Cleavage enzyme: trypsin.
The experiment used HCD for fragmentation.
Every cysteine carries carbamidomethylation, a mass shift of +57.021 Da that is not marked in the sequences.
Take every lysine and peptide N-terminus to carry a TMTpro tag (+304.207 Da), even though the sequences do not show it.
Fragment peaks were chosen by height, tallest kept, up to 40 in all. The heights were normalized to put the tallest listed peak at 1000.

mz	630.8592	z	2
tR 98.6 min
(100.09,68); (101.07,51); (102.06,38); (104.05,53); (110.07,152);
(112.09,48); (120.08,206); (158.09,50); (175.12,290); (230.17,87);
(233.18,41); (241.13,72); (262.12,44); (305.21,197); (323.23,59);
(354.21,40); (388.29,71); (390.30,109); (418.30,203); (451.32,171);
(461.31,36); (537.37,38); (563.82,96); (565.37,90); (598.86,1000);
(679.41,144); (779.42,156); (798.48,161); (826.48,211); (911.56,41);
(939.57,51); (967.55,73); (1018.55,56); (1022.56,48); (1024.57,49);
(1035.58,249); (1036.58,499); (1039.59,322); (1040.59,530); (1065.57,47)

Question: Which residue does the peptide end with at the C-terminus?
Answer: It is arginine (R).

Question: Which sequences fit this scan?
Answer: IFGGFLM[Oxidation]R
Conf.: 0.98

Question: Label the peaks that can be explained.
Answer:
104.05: Imm-M
112.09: Imm-R-NH3
120.08: Imm-F
158.09: y1-NH3+
175.12: y1+
262.12: internal FGG
305.21: intact tag
390.30: a1+
418.30: b1+
537.37: a2+
565.37: b2+
598.86: parent-CH4SO++
679.41: b4+
779.42: y7-CH4SO+
798.48: a5+
826.48: b5+
911.56: a6+
939.57: b6+

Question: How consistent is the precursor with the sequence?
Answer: The error is +1.4 ppm, given a calculated m/z of 630.8583.

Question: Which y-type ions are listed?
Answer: y1.

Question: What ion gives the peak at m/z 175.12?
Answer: m/z 175.12 is assigned as y1+, that is, the last residue (R), charge 1+.

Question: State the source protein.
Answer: Acyl-coenzyme A thioesterase 9, mitochondrial (ACOT9, Q9Y305, Homo sapiens), residues 310 to 317.